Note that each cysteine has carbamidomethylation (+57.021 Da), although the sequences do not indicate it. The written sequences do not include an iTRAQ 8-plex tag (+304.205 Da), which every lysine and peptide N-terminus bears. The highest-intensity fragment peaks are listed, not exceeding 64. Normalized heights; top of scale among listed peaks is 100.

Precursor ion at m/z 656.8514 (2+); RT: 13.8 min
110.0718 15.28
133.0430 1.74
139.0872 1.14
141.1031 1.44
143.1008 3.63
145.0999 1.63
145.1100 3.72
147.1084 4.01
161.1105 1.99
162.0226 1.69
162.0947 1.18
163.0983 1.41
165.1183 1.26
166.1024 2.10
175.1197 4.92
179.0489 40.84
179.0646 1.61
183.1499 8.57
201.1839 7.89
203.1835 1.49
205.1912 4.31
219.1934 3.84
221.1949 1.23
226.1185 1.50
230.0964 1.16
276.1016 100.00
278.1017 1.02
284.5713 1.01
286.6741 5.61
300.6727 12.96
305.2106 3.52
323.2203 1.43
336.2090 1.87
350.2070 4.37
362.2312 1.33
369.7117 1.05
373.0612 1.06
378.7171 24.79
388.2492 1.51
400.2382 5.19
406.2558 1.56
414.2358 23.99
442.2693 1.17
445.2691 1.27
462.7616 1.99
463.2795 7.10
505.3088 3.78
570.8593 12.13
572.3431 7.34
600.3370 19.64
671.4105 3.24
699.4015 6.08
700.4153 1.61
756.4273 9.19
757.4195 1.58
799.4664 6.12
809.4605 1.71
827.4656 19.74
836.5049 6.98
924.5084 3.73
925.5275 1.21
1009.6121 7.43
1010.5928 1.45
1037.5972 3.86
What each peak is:
ion	m/z
imm H	110.07
imm C(cam)	133.04
y1	179.05
int GAP	226.12
y2	276.10
intact tag	305.21
b5-18^2	369.71
b5^2	378.72
b1	406.26
b6^2	414.24
b2-18	445.27
b7^2	462.76
b2	463.28
a3	572.34
b3	600.34
a4	671.41
b4	699.40
b5	756.43
a6	799.47
b6-18	809.46
b6	827.47
b7	924.51
b8	1037.60
Leading candidate: TGHVGAPIPC (0.99)
Modified residues: only the fixed ones | Formula: C50[13C]7H93N16[15N]O16S | Calculated mass: 1311.6912 Da | Precursor error: -2.3 ppm | Bond coverage: 9 of 9 | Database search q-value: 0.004 | Species: Ctenopharyngodon idella | Order taken from the database: none

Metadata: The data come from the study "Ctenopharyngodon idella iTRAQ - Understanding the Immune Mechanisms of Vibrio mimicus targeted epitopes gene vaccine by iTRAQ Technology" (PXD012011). Species: Ctenopharyngodon idella. Digested with trypsin. Instrument | Q Exactive.